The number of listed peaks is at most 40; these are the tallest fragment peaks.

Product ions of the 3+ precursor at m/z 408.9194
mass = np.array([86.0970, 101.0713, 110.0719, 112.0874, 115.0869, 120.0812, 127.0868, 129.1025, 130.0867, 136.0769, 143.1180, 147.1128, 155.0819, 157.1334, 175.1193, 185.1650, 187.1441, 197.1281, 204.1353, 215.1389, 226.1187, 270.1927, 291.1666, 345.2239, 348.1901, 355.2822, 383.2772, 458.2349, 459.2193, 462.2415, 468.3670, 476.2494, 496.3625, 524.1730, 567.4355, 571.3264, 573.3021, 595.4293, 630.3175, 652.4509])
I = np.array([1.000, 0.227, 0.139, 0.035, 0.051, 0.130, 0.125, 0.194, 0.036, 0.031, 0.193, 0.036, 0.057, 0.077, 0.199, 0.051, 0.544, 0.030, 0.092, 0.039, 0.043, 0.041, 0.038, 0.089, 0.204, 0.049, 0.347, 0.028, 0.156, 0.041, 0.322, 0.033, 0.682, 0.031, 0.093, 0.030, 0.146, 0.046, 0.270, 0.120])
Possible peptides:
1) RLLIVGPQGSGK	high, 99%
Mods: none
Elemental formula: C54H97N17O15
Share of listed intensity explained: 73%
Bonds covered: 10 of 11
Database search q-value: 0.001
Order not shown by the fragments: R1-L2
Assignments: 86.10 [L/I immonium], 101.07 [Q immonium], 112.09 [R-17 immonium], 127.09 [b2-17^2], 129.10 [y1-18], 130.09 [y1-17], 147.11 [y1], 155.08 [int. GP], 204.14 [y2], 226.12 [int. PQ], 270.19 [b2], 291.17 [y3], 348.19 [y4], 355.28 [a3], 383.28 [b3], 458.23 [y5-18], 459.22 [y5-17], 468.37 [a4], 476.25 [y5], 496.36 [b4], 567.44 [a5], 573.30 [y6], 595.43 [b5], 630.32 [y7], 652.45 [b6]

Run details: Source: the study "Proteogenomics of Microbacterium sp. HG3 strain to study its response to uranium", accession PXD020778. The sample was sourced from Microbacterium sp. Sample details: strain: HG3. Digest: trypsin. Run on Q Exactive HF.